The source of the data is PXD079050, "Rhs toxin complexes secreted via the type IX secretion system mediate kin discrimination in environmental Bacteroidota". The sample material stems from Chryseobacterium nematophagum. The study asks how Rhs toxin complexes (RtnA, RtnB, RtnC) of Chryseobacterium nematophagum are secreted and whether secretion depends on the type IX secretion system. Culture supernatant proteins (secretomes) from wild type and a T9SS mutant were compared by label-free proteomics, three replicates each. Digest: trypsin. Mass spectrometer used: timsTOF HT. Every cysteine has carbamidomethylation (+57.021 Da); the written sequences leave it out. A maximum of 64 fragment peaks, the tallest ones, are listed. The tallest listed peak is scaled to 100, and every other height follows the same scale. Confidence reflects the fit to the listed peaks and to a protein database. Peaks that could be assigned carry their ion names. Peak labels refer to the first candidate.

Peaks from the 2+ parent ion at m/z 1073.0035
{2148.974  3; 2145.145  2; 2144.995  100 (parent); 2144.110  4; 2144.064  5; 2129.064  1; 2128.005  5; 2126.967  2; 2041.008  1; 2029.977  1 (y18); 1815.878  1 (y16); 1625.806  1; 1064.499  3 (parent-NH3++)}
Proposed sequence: DVDVN[Deamidated]GHAENWDGYLQAIK
Confidence in the match: 25%
Also possible: DVDVNGHAENWDGYLQ[Deamidated]AIK 5%
Localization is not certain.
Observed mass: 2143.992 Da